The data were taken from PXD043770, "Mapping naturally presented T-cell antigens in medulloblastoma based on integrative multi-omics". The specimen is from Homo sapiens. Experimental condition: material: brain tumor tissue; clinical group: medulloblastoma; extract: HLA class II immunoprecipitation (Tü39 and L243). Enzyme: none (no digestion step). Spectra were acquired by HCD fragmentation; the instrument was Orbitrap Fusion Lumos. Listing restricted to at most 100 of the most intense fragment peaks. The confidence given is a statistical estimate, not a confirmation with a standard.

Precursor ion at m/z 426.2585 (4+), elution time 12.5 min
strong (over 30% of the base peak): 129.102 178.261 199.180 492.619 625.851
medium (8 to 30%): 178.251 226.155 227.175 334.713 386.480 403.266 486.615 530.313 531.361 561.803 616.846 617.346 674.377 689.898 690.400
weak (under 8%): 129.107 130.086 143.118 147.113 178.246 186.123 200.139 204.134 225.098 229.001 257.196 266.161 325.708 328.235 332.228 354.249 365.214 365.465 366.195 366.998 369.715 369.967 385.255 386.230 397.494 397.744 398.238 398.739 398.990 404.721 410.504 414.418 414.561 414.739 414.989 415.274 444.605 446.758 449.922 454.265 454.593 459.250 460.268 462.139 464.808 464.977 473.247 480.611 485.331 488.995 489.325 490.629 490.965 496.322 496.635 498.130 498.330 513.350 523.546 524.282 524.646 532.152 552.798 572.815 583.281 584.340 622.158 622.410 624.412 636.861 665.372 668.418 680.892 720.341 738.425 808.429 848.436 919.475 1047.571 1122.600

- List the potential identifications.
  LLPKKTESHHKAKGK 99%

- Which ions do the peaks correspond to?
  129.102,y1-H2O
130.086,y1-NH3
147.113,y1
186.123,y2-H2O
199.180,a2
200.139,internal KA
204.134,y2
225.098,internal SH
226.155,internal PK
227.175,b2
257.196,internal KK
266.161,internal HK
328.235,internal KAK
332.228,y3
334.713,y6++
354.249,internal PKK
369.715,y13++++
369.967,y13++++ 13C
385.255,y4-H2O
403.266,y4
446.758,y8++
460.268,y12+++
492.619,y13+++
530.313,y14+++
531.361,y5
552.798,y10-H2O++
561.803,y10++
584.340,internal PKKTE
616.846,y11-H2O++
617.346,y11-H2O++ 13C
625.851,y11++
668.418,y6
680.892,y12-H2O++
689.898,y12++
690.400,y12++ 13C
738.425,y13++
1122.600,y10